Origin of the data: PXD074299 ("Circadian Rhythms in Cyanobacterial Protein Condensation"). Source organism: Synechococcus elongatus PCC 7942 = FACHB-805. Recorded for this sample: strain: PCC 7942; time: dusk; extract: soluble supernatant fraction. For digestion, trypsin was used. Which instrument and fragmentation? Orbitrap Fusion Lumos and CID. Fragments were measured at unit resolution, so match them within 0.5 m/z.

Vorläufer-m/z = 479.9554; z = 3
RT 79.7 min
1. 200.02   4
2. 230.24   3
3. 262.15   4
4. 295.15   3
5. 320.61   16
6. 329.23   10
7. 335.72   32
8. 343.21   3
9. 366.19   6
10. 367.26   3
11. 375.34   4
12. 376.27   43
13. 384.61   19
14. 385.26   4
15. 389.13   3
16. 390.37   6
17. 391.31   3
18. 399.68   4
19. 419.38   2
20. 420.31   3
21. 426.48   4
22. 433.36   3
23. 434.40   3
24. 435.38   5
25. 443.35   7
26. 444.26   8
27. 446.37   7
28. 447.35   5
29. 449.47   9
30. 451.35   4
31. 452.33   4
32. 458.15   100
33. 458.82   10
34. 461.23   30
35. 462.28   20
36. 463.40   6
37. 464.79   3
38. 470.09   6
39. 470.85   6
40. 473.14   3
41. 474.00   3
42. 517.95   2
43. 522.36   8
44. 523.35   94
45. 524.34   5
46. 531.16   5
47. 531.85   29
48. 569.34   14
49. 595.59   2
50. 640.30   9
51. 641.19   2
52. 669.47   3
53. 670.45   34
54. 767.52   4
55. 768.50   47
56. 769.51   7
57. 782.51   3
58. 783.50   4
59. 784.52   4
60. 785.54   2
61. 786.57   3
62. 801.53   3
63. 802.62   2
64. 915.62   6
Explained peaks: 376.27 y1, 523.35 y2, 670.45 y3, 335.72 y3++, 435.38 y5++, 343.21 b1, 569.34 b3, 640.30 b4, 320.61 b4++, 768.50 b5, 384.61 b5++, 915.62 b6, 458.15 b6++, 531.85 b7++, 449.47 b6-H2O++, 524.34 y2 13C, 641.19 b4 13C, 769.51 b5 13C
Interpretation: (tmt)-LPEAQFFK(tmt)
Chance of being right: 0.99
Alternatives: none in contention
Formula: C64[13C]8H110N12[15N]2O16; Calculated mass: 1436.8433 Da; Mass error: +0.7 ppm; Bond coverage: 6 of 7; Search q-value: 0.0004; Source protein: Orotidine 5'-phosphate decarboxylase (pyrF, Q31K20); Protein positions: 29-36; Taxon: Synechococcus elongatus; Residues the ladder does not order: P2-E3